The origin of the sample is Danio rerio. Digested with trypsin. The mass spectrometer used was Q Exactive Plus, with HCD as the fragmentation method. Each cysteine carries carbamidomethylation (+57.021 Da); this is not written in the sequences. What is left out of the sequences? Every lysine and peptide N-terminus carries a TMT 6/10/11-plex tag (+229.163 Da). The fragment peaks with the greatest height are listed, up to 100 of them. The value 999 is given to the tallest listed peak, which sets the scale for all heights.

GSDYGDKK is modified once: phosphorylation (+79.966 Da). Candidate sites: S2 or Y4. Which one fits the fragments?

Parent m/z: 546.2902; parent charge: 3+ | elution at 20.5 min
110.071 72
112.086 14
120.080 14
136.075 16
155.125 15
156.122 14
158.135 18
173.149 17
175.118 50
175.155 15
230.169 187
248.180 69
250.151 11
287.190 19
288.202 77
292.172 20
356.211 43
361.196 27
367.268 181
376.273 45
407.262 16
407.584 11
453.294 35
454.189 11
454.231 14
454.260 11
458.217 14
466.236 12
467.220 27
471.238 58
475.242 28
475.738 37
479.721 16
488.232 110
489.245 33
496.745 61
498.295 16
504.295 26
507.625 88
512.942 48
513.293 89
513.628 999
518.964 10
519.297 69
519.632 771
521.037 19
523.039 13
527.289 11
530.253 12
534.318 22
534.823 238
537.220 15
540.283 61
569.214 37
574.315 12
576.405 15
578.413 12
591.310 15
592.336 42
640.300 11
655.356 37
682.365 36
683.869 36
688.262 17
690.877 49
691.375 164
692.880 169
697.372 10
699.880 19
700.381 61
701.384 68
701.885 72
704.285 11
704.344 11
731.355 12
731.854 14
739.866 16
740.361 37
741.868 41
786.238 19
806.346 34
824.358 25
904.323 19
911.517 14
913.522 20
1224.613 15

A modification at S2 accounts for y5²⁺ at 534.823, b3 at 569.214 and y6²⁺ at 592.336, whereas one at Y4 does not. The modification is located at S2, i.e. GS[Phospho]DYGDKK.

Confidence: 0.99
Matched peaks: imm. Y = 136.08 | intact tag = 230.17 | b1 = 287.19 | b2-H3PO4 = 356.21 | y2²⁺ = 367.27 | y1 = 376.27 | y4²⁺ = 453.29 | b2 = 454.19 | b3-H3PO4 = 471.24 | precursor-H3PO4³⁺ = 513.63 | y5²⁺ = 534.82 | precursor-H2O³⁺ = 540.28 | b3 = 569.21 | y6²⁺ = 592.34 | b6-H3PO4 = 806.35 | b6 = 904.32